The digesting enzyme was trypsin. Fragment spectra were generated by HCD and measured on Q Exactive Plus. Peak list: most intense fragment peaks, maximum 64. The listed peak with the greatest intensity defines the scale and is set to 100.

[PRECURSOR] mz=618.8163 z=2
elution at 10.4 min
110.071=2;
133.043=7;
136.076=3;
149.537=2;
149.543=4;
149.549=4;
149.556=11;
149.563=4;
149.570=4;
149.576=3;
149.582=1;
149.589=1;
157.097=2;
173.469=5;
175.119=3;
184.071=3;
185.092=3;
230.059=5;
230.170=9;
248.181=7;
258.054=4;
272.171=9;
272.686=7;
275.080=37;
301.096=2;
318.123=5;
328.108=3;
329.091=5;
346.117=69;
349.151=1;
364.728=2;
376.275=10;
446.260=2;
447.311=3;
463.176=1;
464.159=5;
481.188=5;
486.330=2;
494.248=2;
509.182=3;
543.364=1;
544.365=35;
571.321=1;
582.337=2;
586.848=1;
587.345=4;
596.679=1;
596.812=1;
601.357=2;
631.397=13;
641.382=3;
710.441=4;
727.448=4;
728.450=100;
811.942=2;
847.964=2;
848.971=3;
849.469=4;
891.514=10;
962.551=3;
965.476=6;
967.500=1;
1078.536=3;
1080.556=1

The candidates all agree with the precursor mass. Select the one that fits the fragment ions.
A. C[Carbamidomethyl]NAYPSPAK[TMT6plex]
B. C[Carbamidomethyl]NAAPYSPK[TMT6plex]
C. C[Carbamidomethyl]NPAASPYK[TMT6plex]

Final answer: A, C[Carbamidomethyl]NAYPSPAK[TMT6plex]. The matched b and y ions number 12 for A, 6 for B and 3 for C.

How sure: confident
Labelled peaks:
133.043	a1
136.076	imm Y
157.097	int PS-CO
185.092	int PS
230.170	intact tag
258.054	b2-NH3
275.080	b2
318.123	a3
328.108	b3-H2O
329.091	b3-NH3
346.117	b3
349.151	int NAY
364.728	y5++
376.275	y1
446.260	y6++
447.311	y2
481.188	a4
509.182	b4
544.365	y3
631.397	y4
710.441	y5-H2O
728.450	y5
891.514	y6
962.551	y7